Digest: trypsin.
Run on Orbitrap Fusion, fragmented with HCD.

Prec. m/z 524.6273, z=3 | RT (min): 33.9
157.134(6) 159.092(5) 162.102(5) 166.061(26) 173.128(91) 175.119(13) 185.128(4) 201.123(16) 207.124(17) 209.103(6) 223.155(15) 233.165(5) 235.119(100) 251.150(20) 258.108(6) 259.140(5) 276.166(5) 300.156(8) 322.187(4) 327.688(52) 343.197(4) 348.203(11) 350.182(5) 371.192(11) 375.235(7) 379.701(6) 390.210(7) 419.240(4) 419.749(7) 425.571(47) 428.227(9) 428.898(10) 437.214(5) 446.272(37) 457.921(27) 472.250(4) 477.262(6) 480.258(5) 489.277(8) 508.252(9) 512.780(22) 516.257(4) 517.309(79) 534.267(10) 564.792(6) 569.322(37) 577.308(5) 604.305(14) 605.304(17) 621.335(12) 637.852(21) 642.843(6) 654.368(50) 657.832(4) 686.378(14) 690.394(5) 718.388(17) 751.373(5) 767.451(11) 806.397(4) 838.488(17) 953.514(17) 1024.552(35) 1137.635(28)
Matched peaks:
int(LA-CO): 157.134
a_2+: 173.128
y_1+: 175.119
int(LA): 185.128
b_2+: 201.123
int(PH-CO): 207.124
int(HA): 209.103
int(HL-CO): 223.155
int(PH): 235.119
int(HL): 251.150
int(ADA): 258.108
y_2-NH3+: 259.140
y_2+: 276.166
int(LAD): 300.156
int(HLA): 322.187
y_6++: 327.688
int(AAVT): 343.197
int(PHL): 348.203
int(LADA): 371.192
y_3+: 375.235
int(PHLA): 419.240
y_8++: 419.749
y_12+++: 425.571
int(HLAD): 437.214
y_4+: 446.272
y_13+++: 457.921
y_9++: 477.262
y_10++: 512.780
y_5+: 517.309
int(PHLAD): 534.267
y_11++: 569.322
int(PHLADA): 605.304
y_12++: 637.852
y_6+: 654.368
y_13++: 686.378
y_7+: 767.451
y_8+: 838.488
y_9+: 953.514
y_10+: 1024.552
y_11+: 1137.635
Possible identities:
1. TVPHLADAIHAAVTR | 99%
Theoretical neutral mass: 1570.8580 Da
Share of listed intensity explained: 83%
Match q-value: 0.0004
Observed mass: 1570.860 Da